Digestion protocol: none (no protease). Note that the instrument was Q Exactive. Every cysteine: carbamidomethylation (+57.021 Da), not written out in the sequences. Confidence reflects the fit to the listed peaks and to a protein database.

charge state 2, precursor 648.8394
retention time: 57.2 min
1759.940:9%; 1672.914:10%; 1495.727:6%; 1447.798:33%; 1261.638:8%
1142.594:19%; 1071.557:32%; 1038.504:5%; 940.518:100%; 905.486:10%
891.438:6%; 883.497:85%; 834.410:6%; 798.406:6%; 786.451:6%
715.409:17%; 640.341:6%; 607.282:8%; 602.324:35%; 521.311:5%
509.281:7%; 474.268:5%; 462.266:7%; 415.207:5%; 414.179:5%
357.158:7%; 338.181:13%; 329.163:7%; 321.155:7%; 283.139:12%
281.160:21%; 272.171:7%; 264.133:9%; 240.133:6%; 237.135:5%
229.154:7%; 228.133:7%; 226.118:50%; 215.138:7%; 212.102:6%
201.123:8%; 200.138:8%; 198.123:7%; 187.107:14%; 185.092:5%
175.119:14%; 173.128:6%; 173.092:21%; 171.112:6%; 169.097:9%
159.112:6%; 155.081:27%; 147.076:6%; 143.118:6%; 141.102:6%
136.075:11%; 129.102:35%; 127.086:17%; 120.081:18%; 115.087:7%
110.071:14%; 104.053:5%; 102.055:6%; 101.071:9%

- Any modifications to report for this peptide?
  No, there is none to report.

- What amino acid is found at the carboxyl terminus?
  R, arginine.

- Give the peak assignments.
  y10 at 940.518, y9 at 883.497, b3 at 226.118, y6 at 602.324, y11 at 1071.557, b2 at 155.081, y12 at 1142.594, y7 at 715.409, a2 at 127.086, y1 at 175.119, int PA at 169.097, b4 at 357.158, a3 at 198.123, a4 at 329.163, y8 at 786.451, int LG-CO at 143.118, imm. E at 102.055, int LG at 171.112, int PA-CO at 141.102, b5 at 414.179, y4 at 474.268, imm. M at 104.053

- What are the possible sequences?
  #1 GPAMGPALGAGIER, probability 0.99